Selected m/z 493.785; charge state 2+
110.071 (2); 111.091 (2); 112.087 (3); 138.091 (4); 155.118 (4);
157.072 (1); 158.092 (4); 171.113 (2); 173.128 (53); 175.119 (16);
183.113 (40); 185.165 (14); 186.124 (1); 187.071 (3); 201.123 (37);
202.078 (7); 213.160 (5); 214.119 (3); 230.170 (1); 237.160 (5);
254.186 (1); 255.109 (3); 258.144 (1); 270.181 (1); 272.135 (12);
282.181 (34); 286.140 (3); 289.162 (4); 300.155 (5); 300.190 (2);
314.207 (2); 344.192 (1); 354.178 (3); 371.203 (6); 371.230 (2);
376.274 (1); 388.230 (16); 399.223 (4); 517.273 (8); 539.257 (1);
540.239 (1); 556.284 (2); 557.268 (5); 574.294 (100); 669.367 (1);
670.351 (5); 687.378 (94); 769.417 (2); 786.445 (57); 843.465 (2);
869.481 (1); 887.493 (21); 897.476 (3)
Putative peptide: VTVLGEVNR 0.99
Backbone bonds with an ion: 8 of 8
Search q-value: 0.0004
Precursor neutral mass: 985.555 Da
Order not shown by the fragments: none
Peak identities:
  574.294 y5
  687.378 y6
  786.445 y7
  173.128 a2
  183.113 b2-H2O
  201.123 b2
  282.181 b3-H2O
  887.493 y8
  175.119 y1
  388.230 y3
  185.165 VL-CO internal
  272.135 y2-NH3
  517.273 y4
  371.203 y3-NH3
  300.155 LGE internal
  557.268 y5-NH3
  213.160 VL internal
  670.351 y6-NH3
  399.223 VLGE internal
  158.092 y1-NH3
  289.162 y2
  187.071 GE internal
  286.140 GEV internal
  214.119 VN internal
  112.087 immonium R-NH3
  171.113 LG internal
  769.417 y7-NH3
  371.230 TVLG internal
  300.190 b3
  314.207 TVL internal
  556.284 y5-H2O
  869.481 y8-H2O
  186.124 VN-CO internal
  270.181 VLG internal
  344.192 y6^2
  669.367 y6-H2O

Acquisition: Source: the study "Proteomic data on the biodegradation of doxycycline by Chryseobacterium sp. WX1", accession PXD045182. organism=Chryseobacterium sp. P567. Sample details: strain: WX1; material: cells; time: 24 h; medium: doxycycline degradation medium. Proteins were proteolysed with trypsin. Mass spectrometer: Orbitrap Exploris 480. Fragmentation method: HCD.